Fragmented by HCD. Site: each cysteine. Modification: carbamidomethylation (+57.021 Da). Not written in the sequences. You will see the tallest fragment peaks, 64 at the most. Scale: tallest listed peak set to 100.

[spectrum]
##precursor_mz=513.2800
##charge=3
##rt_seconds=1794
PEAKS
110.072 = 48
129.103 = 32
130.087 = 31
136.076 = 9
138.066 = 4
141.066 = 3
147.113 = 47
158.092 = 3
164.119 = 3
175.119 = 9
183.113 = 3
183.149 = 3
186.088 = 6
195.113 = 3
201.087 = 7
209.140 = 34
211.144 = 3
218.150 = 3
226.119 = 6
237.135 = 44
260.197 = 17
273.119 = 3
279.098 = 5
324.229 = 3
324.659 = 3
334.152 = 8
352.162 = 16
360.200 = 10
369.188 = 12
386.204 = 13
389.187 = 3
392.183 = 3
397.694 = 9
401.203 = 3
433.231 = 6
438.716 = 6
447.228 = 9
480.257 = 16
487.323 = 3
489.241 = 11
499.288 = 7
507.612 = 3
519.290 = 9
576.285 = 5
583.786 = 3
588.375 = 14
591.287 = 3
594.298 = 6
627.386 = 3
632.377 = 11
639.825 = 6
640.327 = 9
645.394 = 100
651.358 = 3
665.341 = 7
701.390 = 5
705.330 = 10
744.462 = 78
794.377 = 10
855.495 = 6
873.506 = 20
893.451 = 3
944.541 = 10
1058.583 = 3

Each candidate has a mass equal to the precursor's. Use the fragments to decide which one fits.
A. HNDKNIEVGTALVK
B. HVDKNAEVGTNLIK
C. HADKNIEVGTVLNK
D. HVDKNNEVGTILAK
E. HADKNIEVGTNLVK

Selected: B, HVDKNAEVGTNLIK. The b and y ions that match come to 2 for A, 20 for B, 1 for C, 9 for D and 1 for E.

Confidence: 0.90
Labelled peaks:
mz,ion
110.072,imm(H)
129.103,y1-H2O
130.087,y1-NH3
147.113,y1
158.092,NA-CO internal
186.088,NA internal
201.087,AE internal
209.140,a2
237.135,b2
260.197,y2
273.119,GTN internal
324.659,b6-NH3^2
334.152,b3-H2O
352.162,b3
386.204,GTNL internal
397.694,b7^2
438.716,b8-NH3^2
447.228,b8^2
480.257,b4
487.323,y4
507.612,precursor-NH3^3
576.285,b5-H2O
588.375,y5
594.298,b5
627.386,y6-H2O
639.825,b12^2
640.327,b12^2 13C
645.394,y6
651.358,y12^2
665.341,b6
744.462,y7
794.377,b7
855.495,y8-H2O
873.506,y8
893.451,b8
944.541,y9
1058.583,y10